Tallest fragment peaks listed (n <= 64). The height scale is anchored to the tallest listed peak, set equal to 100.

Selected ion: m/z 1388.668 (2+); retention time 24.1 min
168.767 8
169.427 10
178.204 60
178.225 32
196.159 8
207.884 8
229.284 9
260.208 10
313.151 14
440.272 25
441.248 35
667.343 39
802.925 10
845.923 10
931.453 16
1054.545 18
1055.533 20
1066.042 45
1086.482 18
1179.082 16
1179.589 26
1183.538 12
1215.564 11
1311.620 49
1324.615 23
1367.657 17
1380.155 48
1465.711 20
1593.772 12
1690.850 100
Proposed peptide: TC[Carbamidomethyl]SAPEPSQKPPGKPC[Carbamidomethyl]PGPAYEHRK (prob. 0.90)
Formula: C119H186N36O37S2; Theoretical neutral mass: 2775.3221 Da; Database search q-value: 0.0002; From protein: Properdin (CFP, F7CGG5); Residues: 223-247
Peaks accounted for: y(15) (1690.850); y(11) (1311.620); prec-NH3++ (1380.155); y(19)++ (1066.042); int(PEPSQK) (667.343); y(21)++ isotope (1179.589); y(3) (440.272); b(14) (1465.711); y(9) (1054.545); b(10) (1086.482); y(21)++ (1179.082); int(PSQ) (313.151); y(14) (1593.772); b(11) (1183.538); y(15)++ (845.923)

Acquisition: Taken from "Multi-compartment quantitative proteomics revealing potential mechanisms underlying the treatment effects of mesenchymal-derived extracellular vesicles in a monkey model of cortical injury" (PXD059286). Derived from Macaca mulatta. The sample: material: depleted plasma; health: cortical injury of primary motor cortex; time: 14 days after injury (before second infusion). The peptides result from digestion with trypsin. Acquisition: HCD on Orbitrap Fusion Lumos.